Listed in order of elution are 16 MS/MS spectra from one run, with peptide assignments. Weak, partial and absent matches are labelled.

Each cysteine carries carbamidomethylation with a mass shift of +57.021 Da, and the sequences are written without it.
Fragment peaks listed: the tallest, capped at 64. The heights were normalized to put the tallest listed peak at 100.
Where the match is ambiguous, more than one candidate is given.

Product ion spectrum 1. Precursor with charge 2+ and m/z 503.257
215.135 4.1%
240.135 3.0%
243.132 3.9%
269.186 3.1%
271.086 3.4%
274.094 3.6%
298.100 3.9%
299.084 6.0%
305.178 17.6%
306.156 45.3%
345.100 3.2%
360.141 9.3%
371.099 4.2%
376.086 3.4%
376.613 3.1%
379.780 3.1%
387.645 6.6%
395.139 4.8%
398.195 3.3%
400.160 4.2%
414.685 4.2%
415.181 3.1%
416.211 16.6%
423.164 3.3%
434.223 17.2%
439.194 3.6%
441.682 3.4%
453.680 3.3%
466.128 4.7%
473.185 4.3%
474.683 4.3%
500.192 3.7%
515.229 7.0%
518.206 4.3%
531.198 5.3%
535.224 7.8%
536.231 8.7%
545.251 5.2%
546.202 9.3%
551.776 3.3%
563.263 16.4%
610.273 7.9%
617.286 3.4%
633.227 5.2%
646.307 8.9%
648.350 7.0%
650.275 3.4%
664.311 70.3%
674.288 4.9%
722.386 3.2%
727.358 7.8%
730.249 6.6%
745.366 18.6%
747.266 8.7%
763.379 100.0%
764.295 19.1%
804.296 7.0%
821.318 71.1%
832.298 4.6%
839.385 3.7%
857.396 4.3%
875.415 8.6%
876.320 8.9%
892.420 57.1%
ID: IEVTEEGTK
Estimated probability: 0.99
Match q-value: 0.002; Order taken from the database: G7-K9
What each peak is:
305.178  y3
434.223  y4
563.263  y5
664.311  y6
763.379  y7
892.420  y8
243.132  b2
416.211  y4-18
545.251  y5-18
646.307  y6-18
745.366  y7-18
215.135  a2

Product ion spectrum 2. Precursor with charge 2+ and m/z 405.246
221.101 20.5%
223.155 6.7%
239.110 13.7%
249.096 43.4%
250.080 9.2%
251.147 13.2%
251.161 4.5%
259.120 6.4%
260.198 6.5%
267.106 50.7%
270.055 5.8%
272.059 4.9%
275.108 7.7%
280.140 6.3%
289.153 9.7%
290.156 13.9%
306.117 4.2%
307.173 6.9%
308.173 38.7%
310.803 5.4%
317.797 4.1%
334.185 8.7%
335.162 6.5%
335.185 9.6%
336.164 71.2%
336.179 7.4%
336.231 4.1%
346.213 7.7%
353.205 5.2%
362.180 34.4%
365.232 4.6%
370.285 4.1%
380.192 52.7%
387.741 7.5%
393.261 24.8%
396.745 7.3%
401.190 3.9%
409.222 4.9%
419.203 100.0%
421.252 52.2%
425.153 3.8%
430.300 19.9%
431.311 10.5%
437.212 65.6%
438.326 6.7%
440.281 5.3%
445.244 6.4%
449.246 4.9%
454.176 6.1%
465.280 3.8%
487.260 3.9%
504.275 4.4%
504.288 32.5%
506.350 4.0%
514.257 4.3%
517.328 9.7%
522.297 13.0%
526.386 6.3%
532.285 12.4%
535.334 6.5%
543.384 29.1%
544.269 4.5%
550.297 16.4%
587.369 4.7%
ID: EHLGLIK
Estimated probability: 0.35
What each peak is:
260.198  y2
430.300  y4
543.384  y5
267.106  b2
380.192  b3
437.212  b4
550.297  b5
249.096  b2-18
362.180  b3-18
419.203  b4-18
532.285  b5-18
239.110  a2
308.173  int HLG
421.252  int HLGL

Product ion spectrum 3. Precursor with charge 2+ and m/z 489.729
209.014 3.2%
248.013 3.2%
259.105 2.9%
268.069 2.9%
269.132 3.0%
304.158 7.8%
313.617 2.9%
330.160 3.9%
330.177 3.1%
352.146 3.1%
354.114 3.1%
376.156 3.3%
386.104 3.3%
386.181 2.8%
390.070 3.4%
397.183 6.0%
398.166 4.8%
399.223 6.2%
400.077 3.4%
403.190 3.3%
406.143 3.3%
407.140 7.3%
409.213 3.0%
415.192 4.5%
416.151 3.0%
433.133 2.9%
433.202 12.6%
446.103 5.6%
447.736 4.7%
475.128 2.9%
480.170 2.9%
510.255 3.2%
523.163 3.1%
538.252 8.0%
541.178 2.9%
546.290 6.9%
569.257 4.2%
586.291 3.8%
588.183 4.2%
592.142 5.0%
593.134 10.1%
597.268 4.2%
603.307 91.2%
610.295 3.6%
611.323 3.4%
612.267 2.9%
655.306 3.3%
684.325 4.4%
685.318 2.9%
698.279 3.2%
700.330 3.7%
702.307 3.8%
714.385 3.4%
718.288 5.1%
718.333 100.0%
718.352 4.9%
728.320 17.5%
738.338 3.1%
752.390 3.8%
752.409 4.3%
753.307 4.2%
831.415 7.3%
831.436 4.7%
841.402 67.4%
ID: M(ox)IDGLEER
Estimated probability: 0.95
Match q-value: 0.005; Order taken from the database: E7-R8
What each peak is:
304.158  y2
433.202  y3
546.290  y4
603.307  y5
718.333  y6
831.415  y7
376.156  b3
415.192  y3-18
586.291  y5-17
700.330  y6-18
399.223  int IDGL

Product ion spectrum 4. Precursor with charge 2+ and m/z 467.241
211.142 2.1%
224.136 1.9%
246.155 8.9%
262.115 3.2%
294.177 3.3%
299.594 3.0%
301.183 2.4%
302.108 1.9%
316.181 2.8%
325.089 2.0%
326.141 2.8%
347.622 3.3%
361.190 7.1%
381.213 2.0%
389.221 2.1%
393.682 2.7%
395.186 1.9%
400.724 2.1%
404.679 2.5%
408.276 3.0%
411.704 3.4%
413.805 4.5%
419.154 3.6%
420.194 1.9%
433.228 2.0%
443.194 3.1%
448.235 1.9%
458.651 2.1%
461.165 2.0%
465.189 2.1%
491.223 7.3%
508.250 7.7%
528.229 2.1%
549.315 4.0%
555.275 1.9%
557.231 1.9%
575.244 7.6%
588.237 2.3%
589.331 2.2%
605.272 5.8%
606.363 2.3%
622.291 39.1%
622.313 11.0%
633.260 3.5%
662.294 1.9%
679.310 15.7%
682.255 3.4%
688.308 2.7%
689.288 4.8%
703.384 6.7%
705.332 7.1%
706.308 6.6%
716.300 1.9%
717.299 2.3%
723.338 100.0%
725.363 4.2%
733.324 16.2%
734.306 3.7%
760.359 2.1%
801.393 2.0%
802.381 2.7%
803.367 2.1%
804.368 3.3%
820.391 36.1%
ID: LPTNFDAR
Estimated probability: 0.98
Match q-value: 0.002; Order taken from the database: F5-D6, A7-R8
What each peak is:
246.155  y2
508.250  y4
622.291  y5
723.338  y6
820.391  y7
211.142  b2
491.223  y4-17
705.332  y6-18
706.308  y6-17
802.381  y7-18
803.367  y7-17
294.177  b3-18
262.115  int NF
575.244  int PTNFD

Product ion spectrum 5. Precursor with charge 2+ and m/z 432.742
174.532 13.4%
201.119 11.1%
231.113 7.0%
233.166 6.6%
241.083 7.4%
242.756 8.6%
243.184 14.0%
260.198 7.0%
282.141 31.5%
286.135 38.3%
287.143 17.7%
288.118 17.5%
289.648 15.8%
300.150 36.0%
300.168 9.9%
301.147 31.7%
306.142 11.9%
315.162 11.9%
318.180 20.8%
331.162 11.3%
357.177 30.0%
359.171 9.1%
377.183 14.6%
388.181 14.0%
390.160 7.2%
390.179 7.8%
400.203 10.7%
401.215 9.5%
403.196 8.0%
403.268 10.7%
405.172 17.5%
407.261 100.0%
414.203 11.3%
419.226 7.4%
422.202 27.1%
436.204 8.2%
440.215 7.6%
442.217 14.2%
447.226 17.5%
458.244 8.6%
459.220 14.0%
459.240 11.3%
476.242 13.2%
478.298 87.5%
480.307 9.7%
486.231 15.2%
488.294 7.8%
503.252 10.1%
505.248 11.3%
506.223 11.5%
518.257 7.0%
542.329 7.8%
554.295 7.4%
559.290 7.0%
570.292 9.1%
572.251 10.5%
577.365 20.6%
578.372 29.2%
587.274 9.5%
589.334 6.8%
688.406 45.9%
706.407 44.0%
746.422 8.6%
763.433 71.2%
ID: TGEVAFIK
Estimated probability: 0.95
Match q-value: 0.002; Order taken from the database: I7-K8
What each peak is:
260.198  y2
407.261  y3
478.298  y4
577.365  y5
706.407  y6
763.433  y7
288.118  b3
688.406  y6-18
440.215  b5-18
587.274  b6-18
286.135  int GEV
318.180  int VAF
357.177  int GEVA

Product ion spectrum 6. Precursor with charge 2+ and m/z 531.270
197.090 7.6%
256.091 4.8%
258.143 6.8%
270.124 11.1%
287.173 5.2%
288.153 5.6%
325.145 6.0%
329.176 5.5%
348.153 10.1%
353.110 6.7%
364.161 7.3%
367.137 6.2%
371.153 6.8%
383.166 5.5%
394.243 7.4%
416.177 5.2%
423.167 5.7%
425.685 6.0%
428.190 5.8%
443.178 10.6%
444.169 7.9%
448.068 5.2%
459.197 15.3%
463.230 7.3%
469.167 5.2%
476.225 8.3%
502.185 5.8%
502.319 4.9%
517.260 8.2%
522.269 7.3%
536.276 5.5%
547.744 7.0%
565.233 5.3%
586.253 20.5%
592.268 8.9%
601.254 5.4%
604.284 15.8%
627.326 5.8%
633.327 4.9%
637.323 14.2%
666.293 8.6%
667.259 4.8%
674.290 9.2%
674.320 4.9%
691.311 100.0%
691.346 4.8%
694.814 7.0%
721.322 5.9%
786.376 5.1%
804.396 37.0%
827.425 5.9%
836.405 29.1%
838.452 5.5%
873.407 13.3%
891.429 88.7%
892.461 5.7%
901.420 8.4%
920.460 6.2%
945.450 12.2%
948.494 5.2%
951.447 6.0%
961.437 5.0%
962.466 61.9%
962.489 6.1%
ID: VASLSQWDR
Estimated probability: 0.98
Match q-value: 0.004; Order taken from the database: W7-R9
What each peak is:
476.225  y3
604.284  y4
691.311  y5
804.396  y6
891.429  y7
962.466  y8
258.143  b3
459.197  y3-17
674.290  y5-17
786.376  y6-18
873.407  y7-18
945.450  y8-17
522.269  parent-18^2
288.153  int SLS

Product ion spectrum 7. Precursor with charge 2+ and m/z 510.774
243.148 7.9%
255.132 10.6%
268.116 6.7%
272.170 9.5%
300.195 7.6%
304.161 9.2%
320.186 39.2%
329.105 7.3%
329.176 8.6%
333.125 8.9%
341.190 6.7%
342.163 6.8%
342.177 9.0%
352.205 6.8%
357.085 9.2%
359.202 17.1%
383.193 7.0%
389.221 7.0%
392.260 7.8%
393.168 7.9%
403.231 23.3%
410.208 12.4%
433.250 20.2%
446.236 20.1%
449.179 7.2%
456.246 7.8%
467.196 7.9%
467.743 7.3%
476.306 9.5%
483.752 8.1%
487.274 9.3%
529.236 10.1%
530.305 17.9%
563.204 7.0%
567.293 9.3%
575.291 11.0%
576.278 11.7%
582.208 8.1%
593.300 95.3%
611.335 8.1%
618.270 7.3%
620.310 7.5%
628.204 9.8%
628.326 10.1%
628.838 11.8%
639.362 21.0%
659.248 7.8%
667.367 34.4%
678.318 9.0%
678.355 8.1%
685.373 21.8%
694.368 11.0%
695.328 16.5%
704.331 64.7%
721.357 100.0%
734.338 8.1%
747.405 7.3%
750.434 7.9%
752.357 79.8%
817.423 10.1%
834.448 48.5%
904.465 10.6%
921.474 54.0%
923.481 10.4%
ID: VSLQFSPSR
Estimated probability: 0.98
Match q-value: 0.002; Order taken from the database: P7-R9
What each peak is:
359.202  y3
446.236  y4
593.300  y5
721.357  y6
834.448  y7
921.474  y8
300.195  b3
341.190  y3-18
342.177  y3-17
575.291  y5-18
576.278  y5-17
704.331  y6-17
817.423  y7-17

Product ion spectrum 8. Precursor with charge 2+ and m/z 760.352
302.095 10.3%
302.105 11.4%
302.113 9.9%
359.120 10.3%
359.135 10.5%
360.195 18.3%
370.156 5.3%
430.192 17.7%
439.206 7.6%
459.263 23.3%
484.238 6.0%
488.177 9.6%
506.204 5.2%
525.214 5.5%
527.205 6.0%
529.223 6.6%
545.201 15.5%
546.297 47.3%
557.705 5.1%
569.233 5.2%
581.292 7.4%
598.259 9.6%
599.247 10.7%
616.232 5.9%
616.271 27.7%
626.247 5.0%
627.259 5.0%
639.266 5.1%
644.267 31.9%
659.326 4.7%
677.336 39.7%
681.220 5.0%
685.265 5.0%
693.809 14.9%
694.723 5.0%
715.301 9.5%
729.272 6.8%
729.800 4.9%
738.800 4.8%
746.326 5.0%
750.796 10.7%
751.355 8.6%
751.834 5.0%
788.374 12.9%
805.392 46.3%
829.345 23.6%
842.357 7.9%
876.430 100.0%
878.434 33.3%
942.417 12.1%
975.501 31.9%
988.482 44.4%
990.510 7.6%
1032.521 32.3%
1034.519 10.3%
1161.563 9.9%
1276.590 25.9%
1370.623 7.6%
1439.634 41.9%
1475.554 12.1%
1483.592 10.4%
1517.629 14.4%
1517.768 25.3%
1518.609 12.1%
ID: GWDEGVAQMSVGQR
Estimated probability: 0.99
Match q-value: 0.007; Order taken from the database: G1-W2, G12-R14
What each peak is:
360.195  y3
459.263  y4
546.297  y5
677.336  y6
805.392  y7
876.430  y8
975.501  y9
1032.521  y10
1161.563  y11
581.292  y11^2
1276.590  y12
359.135  b3
488.177  b4
545.201  b5
644.267  b6
715.301  b7
659.326  y6-18
788.374  y7-17
626.247  b6-18
616.271  a6
751.355  parent-18^2
751.834  parent-17^2
302.095  int DEG
302.113  int WD

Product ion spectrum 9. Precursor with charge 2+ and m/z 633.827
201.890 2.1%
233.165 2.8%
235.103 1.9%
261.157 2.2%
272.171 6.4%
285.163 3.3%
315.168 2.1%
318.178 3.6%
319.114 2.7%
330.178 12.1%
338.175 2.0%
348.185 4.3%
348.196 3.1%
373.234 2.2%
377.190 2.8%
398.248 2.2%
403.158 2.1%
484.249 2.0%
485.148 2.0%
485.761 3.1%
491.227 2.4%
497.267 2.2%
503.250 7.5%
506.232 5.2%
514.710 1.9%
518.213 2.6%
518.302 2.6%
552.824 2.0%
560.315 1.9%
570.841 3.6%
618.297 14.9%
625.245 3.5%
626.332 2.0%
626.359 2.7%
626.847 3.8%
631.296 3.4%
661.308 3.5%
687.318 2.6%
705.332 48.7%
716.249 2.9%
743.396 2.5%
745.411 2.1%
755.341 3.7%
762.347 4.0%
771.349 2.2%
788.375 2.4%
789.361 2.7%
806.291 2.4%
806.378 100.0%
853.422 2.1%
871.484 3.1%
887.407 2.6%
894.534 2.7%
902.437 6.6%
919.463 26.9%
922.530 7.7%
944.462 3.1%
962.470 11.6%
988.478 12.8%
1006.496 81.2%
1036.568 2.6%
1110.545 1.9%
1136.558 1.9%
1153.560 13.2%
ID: FISIEKVCDR
Estimated probability: 0.20
Close rivals: FSLLTEDGTGVK (0.15)
More than one peptide fits the precursor and some of the fragments.
What each peak is for the first candidate:
806.378  y6
919.463  y7
1006.496  y8
261.157  b2
788.375  y6-18
789.361  y6-17
902.437  y7-17
988.478  y8-18
330.178  b3-18
233.165  a2

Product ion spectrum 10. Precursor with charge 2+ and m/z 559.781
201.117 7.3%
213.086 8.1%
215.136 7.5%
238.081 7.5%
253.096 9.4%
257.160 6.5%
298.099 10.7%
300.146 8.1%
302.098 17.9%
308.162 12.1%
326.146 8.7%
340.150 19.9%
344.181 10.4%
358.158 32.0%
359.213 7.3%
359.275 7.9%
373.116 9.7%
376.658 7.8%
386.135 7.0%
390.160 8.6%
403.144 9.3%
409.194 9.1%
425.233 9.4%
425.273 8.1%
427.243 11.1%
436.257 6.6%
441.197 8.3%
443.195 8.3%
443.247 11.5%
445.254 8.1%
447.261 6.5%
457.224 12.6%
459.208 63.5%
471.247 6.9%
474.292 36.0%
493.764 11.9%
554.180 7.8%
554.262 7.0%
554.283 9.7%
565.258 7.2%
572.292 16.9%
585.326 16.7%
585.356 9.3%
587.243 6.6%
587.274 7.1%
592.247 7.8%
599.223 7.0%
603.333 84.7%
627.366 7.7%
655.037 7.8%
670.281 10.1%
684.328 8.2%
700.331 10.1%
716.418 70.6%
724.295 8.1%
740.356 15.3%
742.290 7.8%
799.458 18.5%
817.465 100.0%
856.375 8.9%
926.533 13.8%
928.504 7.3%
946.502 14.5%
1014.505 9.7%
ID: DGETLEDLVK
Estimated probability: 0.90
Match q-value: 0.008; Protein: Plastin-2 (LOC113109190, A0A6P6Q976); Order taken from the database: D1-G2, D7-K10
What each peak is:
474.292  y4
603.333  y5
716.418  y6
817.465  y7
946.502  y8
302.098  b3
403.144  b4
585.326  y5-18
799.458  y7-18
928.504  y8-18
742.290  b7-18
340.150  int LED-18
344.181  int ETL
358.158  int LED
459.208  int TLED
471.247  int LEDL

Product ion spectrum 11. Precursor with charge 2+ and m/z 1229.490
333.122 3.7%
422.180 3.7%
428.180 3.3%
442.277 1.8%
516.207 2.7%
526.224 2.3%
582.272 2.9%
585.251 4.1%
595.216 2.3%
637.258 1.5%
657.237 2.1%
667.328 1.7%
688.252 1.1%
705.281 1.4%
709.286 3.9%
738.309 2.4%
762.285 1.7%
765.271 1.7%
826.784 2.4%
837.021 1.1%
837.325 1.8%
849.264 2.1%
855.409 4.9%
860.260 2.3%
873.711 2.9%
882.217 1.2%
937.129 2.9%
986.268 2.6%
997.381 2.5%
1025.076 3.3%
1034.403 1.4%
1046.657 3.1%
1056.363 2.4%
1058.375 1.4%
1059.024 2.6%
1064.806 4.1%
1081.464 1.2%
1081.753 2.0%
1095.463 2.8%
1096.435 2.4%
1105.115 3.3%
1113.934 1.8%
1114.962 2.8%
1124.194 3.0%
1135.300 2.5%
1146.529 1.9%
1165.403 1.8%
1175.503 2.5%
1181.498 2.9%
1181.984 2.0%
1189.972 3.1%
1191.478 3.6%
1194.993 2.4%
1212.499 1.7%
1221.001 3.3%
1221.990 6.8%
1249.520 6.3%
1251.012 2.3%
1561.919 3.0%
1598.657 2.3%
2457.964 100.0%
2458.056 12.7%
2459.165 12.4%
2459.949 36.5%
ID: ACTLDGSEYYSMCEANAISCR
Estimated probability: 0.40
What each peak is:
422.180  y3
333.122  b3
705.281  b7
997.381  b9
1221.001  parent-17^2
2457.964  parent

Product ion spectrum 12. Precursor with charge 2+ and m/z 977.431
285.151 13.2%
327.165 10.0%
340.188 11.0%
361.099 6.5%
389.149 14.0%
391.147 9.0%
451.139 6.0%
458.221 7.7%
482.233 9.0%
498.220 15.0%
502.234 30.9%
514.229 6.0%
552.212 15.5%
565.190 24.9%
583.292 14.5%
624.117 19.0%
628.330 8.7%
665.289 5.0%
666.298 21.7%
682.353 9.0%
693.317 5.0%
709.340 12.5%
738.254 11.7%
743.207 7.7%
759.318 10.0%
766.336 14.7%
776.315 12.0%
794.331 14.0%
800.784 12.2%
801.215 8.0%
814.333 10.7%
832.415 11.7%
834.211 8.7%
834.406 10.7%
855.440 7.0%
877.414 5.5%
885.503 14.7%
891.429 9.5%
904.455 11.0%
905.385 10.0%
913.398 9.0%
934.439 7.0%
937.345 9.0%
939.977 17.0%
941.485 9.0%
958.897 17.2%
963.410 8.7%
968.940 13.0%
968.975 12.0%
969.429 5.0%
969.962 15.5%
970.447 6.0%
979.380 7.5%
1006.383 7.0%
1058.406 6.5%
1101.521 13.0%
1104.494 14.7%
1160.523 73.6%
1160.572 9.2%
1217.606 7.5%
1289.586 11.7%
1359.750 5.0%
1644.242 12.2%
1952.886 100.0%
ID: CDLLYEGPGDDEAAMGIK
Estimated probability: 0.85
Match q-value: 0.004; Protein: Elongation factor 2-like (LOC113078074, A0A6P6NCY5); Order taken from the database: C1-L3, G7-D10, D11-K18
What each peak is:
834.406  y8
1160.523  y12
1289.586  y13
389.149  b3
502.234  b4
665.289  b5
794.331  b6
776.315  b6-18

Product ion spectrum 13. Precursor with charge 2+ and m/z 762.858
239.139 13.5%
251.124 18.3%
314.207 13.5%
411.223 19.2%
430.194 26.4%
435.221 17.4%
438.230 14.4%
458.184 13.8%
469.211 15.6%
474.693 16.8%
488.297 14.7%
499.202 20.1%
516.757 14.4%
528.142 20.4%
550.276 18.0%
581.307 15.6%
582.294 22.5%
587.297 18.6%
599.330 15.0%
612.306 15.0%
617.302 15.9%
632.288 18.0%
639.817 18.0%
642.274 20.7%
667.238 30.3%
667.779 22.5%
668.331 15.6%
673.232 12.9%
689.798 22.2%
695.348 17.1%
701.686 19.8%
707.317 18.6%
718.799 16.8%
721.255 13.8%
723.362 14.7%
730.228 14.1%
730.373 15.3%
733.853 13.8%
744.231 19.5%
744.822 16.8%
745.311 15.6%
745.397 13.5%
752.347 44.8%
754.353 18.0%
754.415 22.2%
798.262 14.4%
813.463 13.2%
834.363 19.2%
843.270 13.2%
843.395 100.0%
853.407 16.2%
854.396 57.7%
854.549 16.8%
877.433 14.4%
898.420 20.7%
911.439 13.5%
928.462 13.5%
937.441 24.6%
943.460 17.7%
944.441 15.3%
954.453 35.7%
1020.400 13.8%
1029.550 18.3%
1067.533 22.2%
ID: DDNLLTTGFNQMR
Estimated probability: 0.85
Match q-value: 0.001; Order taken from the database: D1-L4, G8-R13
What each peak is:
752.347  y6
853.407  y7
954.453  y8
1067.533  y9
458.184  b4
469.211  y8-17^2
582.294  y10-17^2
430.194  a4
754.353  parent-17^2

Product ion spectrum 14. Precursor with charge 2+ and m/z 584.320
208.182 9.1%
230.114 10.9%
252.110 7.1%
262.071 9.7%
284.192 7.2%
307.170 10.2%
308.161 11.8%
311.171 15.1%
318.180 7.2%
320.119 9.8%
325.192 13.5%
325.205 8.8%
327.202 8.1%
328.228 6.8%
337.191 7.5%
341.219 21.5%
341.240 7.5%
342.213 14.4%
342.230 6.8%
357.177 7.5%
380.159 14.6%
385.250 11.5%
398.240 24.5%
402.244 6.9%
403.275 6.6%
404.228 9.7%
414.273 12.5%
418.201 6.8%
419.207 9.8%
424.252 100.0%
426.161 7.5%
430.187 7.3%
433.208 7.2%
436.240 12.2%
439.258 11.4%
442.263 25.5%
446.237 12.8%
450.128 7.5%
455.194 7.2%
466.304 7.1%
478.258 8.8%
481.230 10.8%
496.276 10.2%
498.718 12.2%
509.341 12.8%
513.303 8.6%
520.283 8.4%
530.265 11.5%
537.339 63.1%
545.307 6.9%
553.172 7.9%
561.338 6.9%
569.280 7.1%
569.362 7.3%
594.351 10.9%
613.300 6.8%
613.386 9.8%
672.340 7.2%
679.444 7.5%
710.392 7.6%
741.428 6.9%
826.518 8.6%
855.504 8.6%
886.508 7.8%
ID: LVQTIIGFNY
Estimated probability: 0.60
What each peak is:
613.300  y5
341.219  b3
442.263  b4
426.161  y3-17
424.252  b4-18
537.339  b5-18
855.504  b8-17
414.273  a4
318.180  int IGF

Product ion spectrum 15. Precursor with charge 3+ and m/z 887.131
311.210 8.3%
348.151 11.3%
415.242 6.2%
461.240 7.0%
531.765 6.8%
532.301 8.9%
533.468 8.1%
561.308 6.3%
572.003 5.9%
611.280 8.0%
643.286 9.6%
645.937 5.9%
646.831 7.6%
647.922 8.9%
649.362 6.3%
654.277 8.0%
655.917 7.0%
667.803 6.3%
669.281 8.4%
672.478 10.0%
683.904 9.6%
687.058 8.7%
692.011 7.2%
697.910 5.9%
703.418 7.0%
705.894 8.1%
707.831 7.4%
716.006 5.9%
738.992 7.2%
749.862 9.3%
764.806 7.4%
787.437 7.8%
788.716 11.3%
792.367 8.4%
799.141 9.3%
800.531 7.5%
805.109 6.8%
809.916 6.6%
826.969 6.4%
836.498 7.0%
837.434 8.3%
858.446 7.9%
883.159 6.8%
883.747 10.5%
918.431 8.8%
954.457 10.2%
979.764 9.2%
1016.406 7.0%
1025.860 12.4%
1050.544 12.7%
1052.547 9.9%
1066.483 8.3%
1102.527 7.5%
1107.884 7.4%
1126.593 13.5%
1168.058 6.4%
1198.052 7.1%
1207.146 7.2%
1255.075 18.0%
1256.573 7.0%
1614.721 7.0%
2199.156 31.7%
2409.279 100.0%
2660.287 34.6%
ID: SYPIVLDQPDMCKDPPFLLLGIK
Estimated probability: 0.50
What each peak is:
1050.544  y18^2
2199.156  y19
2409.279  y21
348.151  b3
461.240  b4

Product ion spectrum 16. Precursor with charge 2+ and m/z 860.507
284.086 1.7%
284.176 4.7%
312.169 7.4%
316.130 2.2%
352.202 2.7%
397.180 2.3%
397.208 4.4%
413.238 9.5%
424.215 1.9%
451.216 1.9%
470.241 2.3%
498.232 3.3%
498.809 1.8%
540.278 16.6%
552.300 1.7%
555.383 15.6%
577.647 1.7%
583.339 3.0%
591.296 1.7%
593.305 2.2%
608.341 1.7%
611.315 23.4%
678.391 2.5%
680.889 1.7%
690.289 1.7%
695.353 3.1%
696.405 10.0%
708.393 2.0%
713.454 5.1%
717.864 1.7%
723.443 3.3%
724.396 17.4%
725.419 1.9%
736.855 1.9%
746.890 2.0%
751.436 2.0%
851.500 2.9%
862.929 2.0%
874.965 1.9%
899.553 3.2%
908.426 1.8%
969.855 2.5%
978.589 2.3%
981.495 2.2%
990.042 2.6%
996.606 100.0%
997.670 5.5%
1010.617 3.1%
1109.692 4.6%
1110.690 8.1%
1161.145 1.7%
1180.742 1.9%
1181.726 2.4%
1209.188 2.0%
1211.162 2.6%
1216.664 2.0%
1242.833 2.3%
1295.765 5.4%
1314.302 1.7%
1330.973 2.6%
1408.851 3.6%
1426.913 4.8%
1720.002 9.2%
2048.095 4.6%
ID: ANPKAELPLQLPTSLK
Estimated probability: 0.45
What each peak is:
899.553  y8
996.606  y9
498.809  y9^2
1109.692  y10
611.315  b6
724.396  b7
978.589  y9-18
593.305  b6-18
678.391  b13-18^2
696.405  a7
851.500  parent-18^2
1720.002  parent

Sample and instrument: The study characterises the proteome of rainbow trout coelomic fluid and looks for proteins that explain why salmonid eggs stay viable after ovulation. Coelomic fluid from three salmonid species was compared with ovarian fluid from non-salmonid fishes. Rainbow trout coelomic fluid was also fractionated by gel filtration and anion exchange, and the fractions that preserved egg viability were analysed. The proteins were cleaved with trypsin. MS/MS acquired on timsTOF Pro.